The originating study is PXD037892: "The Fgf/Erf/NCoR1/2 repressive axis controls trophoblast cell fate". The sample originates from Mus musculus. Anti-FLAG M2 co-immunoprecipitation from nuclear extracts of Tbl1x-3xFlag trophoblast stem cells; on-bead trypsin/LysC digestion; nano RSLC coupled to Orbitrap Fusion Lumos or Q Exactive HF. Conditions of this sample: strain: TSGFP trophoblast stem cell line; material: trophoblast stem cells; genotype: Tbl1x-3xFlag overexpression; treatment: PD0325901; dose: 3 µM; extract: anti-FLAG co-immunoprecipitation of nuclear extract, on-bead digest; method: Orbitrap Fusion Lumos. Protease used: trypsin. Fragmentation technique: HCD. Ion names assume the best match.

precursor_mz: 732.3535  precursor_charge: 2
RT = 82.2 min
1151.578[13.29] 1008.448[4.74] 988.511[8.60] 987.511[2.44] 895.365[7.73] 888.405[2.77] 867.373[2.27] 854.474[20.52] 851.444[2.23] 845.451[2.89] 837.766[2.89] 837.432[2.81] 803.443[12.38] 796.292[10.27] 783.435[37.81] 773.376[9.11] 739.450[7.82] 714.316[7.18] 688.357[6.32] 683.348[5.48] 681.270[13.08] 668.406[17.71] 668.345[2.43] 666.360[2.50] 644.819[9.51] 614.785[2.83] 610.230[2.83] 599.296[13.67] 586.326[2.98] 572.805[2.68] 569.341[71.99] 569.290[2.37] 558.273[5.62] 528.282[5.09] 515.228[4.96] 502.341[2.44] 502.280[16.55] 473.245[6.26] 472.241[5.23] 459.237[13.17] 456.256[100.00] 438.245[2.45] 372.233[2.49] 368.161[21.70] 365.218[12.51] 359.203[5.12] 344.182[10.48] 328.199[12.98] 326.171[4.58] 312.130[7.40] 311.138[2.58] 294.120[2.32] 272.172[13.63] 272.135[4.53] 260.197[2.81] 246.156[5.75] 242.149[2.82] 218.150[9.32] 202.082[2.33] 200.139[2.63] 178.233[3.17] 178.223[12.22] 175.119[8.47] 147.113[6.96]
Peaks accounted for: y1 +R at 175.119, y2 +P at 272.172, y3 +S at 359.203, y4 +P at 456.256, y5 +L at 569.341, y6 +V at 668.406, y7 +D at 783.435, y8 +A at 854.474, b2 +KA at 200.139, b3 +Q at 328.199, b4 +M at 459.237, b5 +C(triox) at 610.230, b6 +A at 681.270, b7 +D at 796.292, b8 +V at 895.365, b9 +L at 1008.448, y4-18 at 438.245, a8 at 867.373
Ranked matches:
1. KAQMC(triox)ADVLPSPR (90%)
PTMs: trioxidation on C5
Chemical formula: C59H102N18O21S2
Error: +1.1 ppm
Intensity explained: 55%
Cleavages seen: 11 of 12
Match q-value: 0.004
Protein: DNA topoisomerase 2-alpha (Top2a, Q01320)
Location: 1201-1213
Precursor neutral mass: 1462.692 Da